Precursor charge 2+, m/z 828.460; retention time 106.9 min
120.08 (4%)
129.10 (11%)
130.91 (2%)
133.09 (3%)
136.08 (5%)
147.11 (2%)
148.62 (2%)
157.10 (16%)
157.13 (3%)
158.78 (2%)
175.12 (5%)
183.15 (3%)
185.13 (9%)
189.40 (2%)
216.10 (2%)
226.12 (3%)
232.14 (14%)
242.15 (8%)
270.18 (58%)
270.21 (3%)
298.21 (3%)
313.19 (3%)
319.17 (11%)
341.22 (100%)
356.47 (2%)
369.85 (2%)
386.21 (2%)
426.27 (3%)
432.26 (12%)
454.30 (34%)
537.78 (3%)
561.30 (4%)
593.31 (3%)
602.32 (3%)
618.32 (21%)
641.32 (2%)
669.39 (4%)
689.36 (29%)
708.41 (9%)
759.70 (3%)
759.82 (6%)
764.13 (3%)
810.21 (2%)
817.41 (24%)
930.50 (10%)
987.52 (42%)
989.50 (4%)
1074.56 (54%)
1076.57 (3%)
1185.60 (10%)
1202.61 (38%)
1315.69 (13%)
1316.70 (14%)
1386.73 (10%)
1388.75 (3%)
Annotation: y1 at 175.12, y2 at 232.14, y3 at 319.17, y4 at 432.26, y5 at 561.30, y6 at 618.32, y7 at 689.36, y8 at 817.41, y9 at 930.50, y10 at 987.52, y11 at 1074.56, y11 2+ at 537.78, y12 at 1202.61, y13 at 1315.69, y14 at 1386.73, b1 at 157.10, b2 at 270.18, b3 at 341.22, b4 at 454.30, b6 at 669.39, y12-NH3 at 1185.60, b7-H2O at 708.41, a1 at 129.10, internal IA-CO at 157.13, internal IA at 185.13, internal QS at 216.10, internal LQ at 242.15, internal IAL at 298.21, internal ALQ at 313.19, internal LQSG at 386.21, internal IALQ at 426.27, y13 M+1 at 1316.70
Rank 1: [Carbamyl]-IIALQSGLQAGELSGR (prob. 99%)
Chemical formula: C70H122N22O24 | Monoisotopic mass: 1654.9002 Da | Matched intensity: 90% | Taxon: Homo sapiens | Precursor neutral mass: 1654.905 Da | Order not shown by the fragments: none

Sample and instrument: The sample analysed here came from Homo sapiens. Sample conditions: strain: U2OS; treatment: hydroxyurea; time: 2 h; extract: His10-SUMO-2 conjugate purification (denaturing). The proteins had been digested by trypsin. MS2 fragmentation method: HCD.